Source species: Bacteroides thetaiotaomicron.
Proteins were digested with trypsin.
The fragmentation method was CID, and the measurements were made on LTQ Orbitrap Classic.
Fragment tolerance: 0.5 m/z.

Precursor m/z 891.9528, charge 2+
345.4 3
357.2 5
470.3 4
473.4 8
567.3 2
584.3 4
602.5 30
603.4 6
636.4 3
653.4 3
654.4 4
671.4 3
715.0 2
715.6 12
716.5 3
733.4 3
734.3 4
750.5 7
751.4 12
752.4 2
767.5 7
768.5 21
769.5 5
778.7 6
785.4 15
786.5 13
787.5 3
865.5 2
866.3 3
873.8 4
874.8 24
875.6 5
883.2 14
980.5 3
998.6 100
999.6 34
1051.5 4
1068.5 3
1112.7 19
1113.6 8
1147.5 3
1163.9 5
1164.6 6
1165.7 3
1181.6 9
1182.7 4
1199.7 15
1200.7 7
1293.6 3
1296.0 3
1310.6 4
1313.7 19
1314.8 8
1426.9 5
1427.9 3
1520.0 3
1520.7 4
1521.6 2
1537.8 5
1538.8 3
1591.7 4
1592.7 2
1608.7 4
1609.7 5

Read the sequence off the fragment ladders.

The neutral mass calculated from the precursor m/z 891.9528 and charge 2+ is 1781.891 Da.

y series, reading in from the C-terminus, initial value water plus a proton (19.018):
y(n) 345.4: +326.4 = possibly Y + Y
y(n) 473.4: +128.0 = K/Q
y(n) 602.5: +129.1 = E
y(n) 715.6: +113.1 = L/I
y(n) 786.5: +70.9 = A
y(n) 998.6: +212.1 = possibly D + P, or L/I + V (order not shown)
y(n) 1112.7: +114.1 = N
y(n) 1199.7: +87.0 = S
y(n) 1313.7: +114.0 = N
y(n) 1426.9: +113.2 = L/I
Delta mass, final y ion to intact peptide (MH+): 356.0 = an unread stretch

Beginning at a proton (1.007), read the b ions from the N-terminus:
b(n) 357.2: +356.2 = an unread stretch
b(n) 470.3: +113.1 = L/I
b(n) 584.3: +114.0 = N
b(n) 671.4: +87.1 = S
b(n) 785.4: +114.0 = N
b(n) 1068.5: +283.1 = possibly P + W (order not shown)
b(n) 1181.6: +113.1 = L/I
b(n) 1310.6: +129.0 = E
b(n) 1537.8: +227.2 = possibly A + R, or K/Q + V, or L/I + N (order not shown)
b(n) 1608.7: +70.9 = A
End of the b ladder to MH+ - H2O: 156.2 = R

Joining the ladders at b 1537.8 and y 345.4: 99.3 = V

Partial sequence: (356.2 Da)LNSN(212.1 Da)ALE(K/Q)VAR. Mass does not tell L from I, so L stands for either.

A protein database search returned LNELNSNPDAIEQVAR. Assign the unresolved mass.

356.2 = LNE (calculated 356.170)
212.1 = PD (calculated 212.080)
Total: 1781.891 Da calculated, 1781.891 Da from the precursor.

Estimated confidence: very high, 99%
Matched peaks:
* 345.4 = y3
* 357.2 = b3
* 470.3 = b4
* 473.4 = y4
* 567.3 = b5-NH3
* 584.3 = b5
* 602.5 = y5
* 603.4 = y5+i
* 653.4 = b6-H2O
* 654.4 = b6-NH3
* 671.4 = b6
* 715.6 = y6
* 716.5 = y6+i
* 767.5 = b7-H2O
* 768.5 = b7-NH3 or y7-H2O
* 785.4 = b7
* 786.5 = y7
* 787.5 = y7+i
* 865.5 = b8-NH3
* 883.2 = prec-H2O(2+)
* 998.6 = y9
* 999.6 = y9+i
* 1051.5 = b10-NH3
* 1068.5 = b10
* 1112.7 = y10
* 1113.6 = y10+i
* 1164.6 = b11-NH3
* 1165.7 = b11-NH3+i
* 1181.6 = b11
* 1199.7 = y11
* 1200.7 = y11+i
* 1293.6 = b12-NH3
* 1310.6 = b12
* 1313.7 = y12
* 1314.8 = y12+i
* 1426.9 = y13
* 1427.9 = y13+i
* 1520.7 = b14-NH3
* 1521.6 = b14-NH3+i
* 1537.8 = b14
* 1608.7 = b15
* 1609.7 = b15+i